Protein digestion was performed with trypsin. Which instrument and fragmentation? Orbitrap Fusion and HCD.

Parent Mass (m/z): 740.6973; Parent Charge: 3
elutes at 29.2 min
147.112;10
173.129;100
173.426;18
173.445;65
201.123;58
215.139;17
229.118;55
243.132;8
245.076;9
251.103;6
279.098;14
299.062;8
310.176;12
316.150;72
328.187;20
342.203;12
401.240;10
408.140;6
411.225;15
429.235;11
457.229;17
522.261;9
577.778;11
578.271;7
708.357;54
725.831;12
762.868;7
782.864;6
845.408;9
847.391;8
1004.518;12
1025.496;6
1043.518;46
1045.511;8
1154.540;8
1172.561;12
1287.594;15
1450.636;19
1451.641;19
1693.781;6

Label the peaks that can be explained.
147.112	y1 +K
310.176	y2 +Y
411.225	y3 +T
708.357	y6 +PEA
845.408	y7 +H
1043.518	y9 +PT
522.261	y9²⁺
1172.561	y10 +E
1287.594	y11 +D
1450.636	y12 +Y
725.831	y12²⁺
201.123	b2 +TV
316.150	b3 +D
429.235	b4 +L
1025.496	y9-H2O
1154.540	y10-H2O
577.778	y10-H2O²⁺
578.271	y10-NH3²⁺
173.129	a2
401.240	a4
229.118	internal DL
245.076	internal DE
251.103	internal YD-CO
279.098	internal YD
328.187	internal VDL
342.203	internal LVE
408.140	internal YDE
457.229	internal DLVE
1451.641	y12 iso1

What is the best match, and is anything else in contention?
TVDLVEIYDEPTHPEATYK, probability 99%

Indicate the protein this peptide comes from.
Proline racemase (CD630_32370, Q17ZY4), residues 222 to 240.

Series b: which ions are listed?
b2, b3 and b4.

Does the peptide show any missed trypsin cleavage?
The peptide contains none.